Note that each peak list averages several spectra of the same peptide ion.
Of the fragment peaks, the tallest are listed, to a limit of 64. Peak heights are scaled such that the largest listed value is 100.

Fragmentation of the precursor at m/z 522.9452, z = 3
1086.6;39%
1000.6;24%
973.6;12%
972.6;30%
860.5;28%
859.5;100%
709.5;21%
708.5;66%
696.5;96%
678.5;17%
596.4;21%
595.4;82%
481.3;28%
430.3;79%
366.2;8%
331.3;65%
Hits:
- HMVLNLYEHVGVR 0.99
Mods: none
Molecular formula: C70H111N21O18S
Theoretical neutral mass: 1565.8137 Da
Intensity explained: 99%
Cleavages seen: 7 of 12
Order not fixed by the main ion series: H1-L4, G11-R13
Peak labels: y(3) 331.3; y(4) 430.3; y(6) 696.5; y(7) 859.5; y(8) 972.6; y(9) 1086.6; b(4) 481.3; b(5) 595.4; b(6) 708.5; b(8) 1000.6; y(6)-H2O 678.5; b(5) isotope 596.4; b(6) isotope 709.5; y(7) isotope 860.5; y(8) isotope 973.6

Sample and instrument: Organism(s): Zea mays. The technique used to fragment the peptides was HCD. Expect fragment mass errors of up to 0.5 m/z.